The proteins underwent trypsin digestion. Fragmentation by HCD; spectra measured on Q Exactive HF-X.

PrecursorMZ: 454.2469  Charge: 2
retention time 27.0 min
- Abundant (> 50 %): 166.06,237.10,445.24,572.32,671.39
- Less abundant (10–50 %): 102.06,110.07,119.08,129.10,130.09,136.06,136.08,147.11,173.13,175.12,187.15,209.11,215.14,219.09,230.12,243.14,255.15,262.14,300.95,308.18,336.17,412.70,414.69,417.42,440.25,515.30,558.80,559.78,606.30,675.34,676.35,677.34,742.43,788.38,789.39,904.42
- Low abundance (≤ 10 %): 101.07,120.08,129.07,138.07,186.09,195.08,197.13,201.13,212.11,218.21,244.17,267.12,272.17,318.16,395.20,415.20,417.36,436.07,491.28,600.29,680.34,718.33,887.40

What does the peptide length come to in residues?
9 residues in total.

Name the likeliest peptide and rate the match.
{"[+27.9949]-HAVGGVSPR": 0.90}

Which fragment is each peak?
237.10 b2, 572.32 y6, 445.24 prec-H2O++, 671.39 y7, 166.06 b1, 110.07 Imm-H, 742.43 y8, 209.11 a2, 219.09 b2-H2O, 175.12 y1, 308.18 a3, 515.30 y5, 255.15 y2-NH3, 336.17 b3, 138.07 a1, 272.17 y2, 318.16 b3-H2O

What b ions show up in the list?
b1, b2 and b3.